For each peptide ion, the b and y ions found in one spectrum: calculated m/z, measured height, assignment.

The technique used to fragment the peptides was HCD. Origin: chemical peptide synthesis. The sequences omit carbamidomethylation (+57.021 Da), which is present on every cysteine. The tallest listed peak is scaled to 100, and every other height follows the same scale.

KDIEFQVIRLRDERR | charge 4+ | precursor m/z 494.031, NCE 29
(166.114;1) "y2++"
(175.119;27) "y1"
(230.635;17) "y3++"
(244.129;5) "b2"
(288.148;3) "y4++"
(331.220;3) "y2"
(357.213;2) "b3"
(371.892;1) "y8+++"
(404.914;1) "y9+++"
(422.741;1) "y6++"
(447.600;1) "y10+++"
(460.263;7) "y3"
(466.945;1) "b11+++"
(486.256;2) "b4"
(496.623;14) "y11+++"
(505.288;7) "b12+++"
(539.638;19) "y12+++"
(548.302;3) "b13+++"
(557.334;4) "y8++"
(565.322;1) "b9++"
(577.332;42) "y13+++"
(600.336;6) "b14+++"
(606.868;1) "y9++"
(615.674;100) "y14+++"
(633.324;1) "b5"
(699.914;1) "b11++"
(757.428;3) "b12++"
(808.953;1) "y12++"

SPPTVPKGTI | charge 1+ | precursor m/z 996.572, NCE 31
(185.092;6) "b2"
(282.145;3) "b3"
(383.193;13) "b4"
(418.266;5) "y4"
(482.261;19) "b5"
(515.319;100) "y5"
(614.387;5) "y6"
(812.488;6) "y8"
(865.478;4) "b9"
(909.540;8) "y9"

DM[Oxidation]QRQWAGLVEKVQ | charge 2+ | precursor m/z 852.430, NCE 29
(147.076;11) "y1"
(246.145;20) "y2"
(263.070;3) "b2"
(374.240;30) "y3"
(466.706;3) "b7++"
(495.217;15) "b8++"
(503.282;21) "y4"
(547.229;4) "b4"
(551.759;24) "b9++"
(601.293;12) "b10++"
(602.351;8) "y5"
(665.814;6) "b11++"
(675.288;5) "b5"
(715.435;1) "y6"
(721.399;3) "y12++"
(729.862;7) "b12++"
(772.456;6) "y7"
(779.396;100) "b13++"
(794.917;14) "y13++"
(861.367;9) "b6"
(932.404;18) "b7"
(989.426;14) "b8"
(1029.573;2) "y9"
(1102.510;33) "b9"
(1157.631;2) "y10"
(1201.578;48) "b10"
(1330.621;52) "b11"
(1458.716;9) "b12"

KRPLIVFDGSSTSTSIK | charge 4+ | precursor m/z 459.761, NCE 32
(147.113;44) "y1"
(248.174;6) "b4++"
(260.197;22) "y2"
(285.203;8) "b2"
(304.716;18) "b5++"
(318.682;3) "y6++"
(347.229;30) "y3"
(354.250;24) "b6++"
(427.784;16) "b7++"
(448.277;36) "y4"
(485.298;32) "b8++"
(495.340;23) "b4"
(513.808;18) "b9++"
(535.309;100) "y5"
(557.324;9) "b10++"
(608.424;55) "b5"
(636.356;48) "y6"
(671.348;6) "y13++"
(707.493;38) "b6"
(723.388;27) "y7"
(810.420;3) "y8"
(854.561;5) "b7"
(969.588;3) "b8"
(1026.609;3) "b9"

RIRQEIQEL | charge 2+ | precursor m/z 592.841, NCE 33
(132.102;23) "y1"
(261.145;6) "y2"
(277.680;6) "b4++"
(342.201;70) "b5++"
(389.203;7) "y3"
(398.743;23) "b6++"
(426.294;9) "b3"
(462.772;53) "b7++"
(527.294;100) "b8++"
(554.352;4) "b4"
(683.395;7) "b5"
(796.479;8) "b6"
(915.489;12) "y7"
(924.537;3) "b7"
(1028.573;17) "y8"

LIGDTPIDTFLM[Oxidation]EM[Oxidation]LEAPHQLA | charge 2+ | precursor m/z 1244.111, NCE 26
(227.175;11) "b2"
(331.198;6) "y3"
(399.224;7) "b4"
(468.257;22) "y4"
(500.271;42) "b5"
(565.309;100) "y5"
(597.324;9) "b6"
(636.346;77) "y6"
(710.408;18) "b7"
(765.389;25) "y7"
(825.435;22) "b8"
(878.473;17) "y8"
(926.483;13) "b9"
(994.479;63) "y17++"
(1025.508;19) "y9"
(1045.003;19) "y18++"
(1073.551;17) "b10"
(1131.027;13) "y20++"
(1143.045;8) "b20++"
(1154.551;26) "y10"
(1186.635;11) "b11"
(1199.587;12) "b21++"
(1301.586;29) "y11"
(1333.671;9) "b12"
(1414.671;31) "y12"
(1561.739;20) "y13"
(1662.787;22) "y14"
(1777.813;19) "y15"
(1851.875;7) "b16"
(1922.913;6) "b17"
(1987.950;21) "y17"

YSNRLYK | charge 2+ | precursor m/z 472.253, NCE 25
(147.113;57) "y1"
(251.103;82) "b2"
(310.176;28) "y2"
(317.669;2) "b5++"
(347.206;4) "y5++"
(390.722;23) "y6++"
(423.260;6) "y3"
(579.361;4) "y4"
(634.331;53) "b5"
(693.404;37) "y5"
(780.436;73) "y6"
(797.394;100) "b6"

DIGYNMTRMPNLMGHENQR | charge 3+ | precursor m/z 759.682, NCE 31
(175.119;17) "y1"
(229.118;24) "b2"
(286.140;28) "b3"
(303.178;3) "y2"
(342.165;11) "y5++"
(370.675;8) "y6++"
(417.220;10) "y3"
(436.196;5) "y7++"
(449.203;3) "b4"
(546.263;12) "y4"
(598.285;6) "y10++"
(647.289;4) "b11++"
(683.322;8) "y5"
(703.831;5) "b12++"
(740.343;38) "y6"
(741.856;7) "y12++"
(792.380;20) "y13++"
(857.900;17) "y14++"
(866.392;2) "b15++"
(871.384;19) "y7"
(914.922;48) "y15++"
(951.435;6) "b8"
(984.468;6) "y8"
(987.935;2) "b17++"
(996.453;18) "y16++"
(1024.964;100) "y17++"
(1082.476;5) "b9"
(1098.511;2) "y9"
(1195.564;7) "y10"
(1293.571;6) "b11"
(1406.656;2) "b12"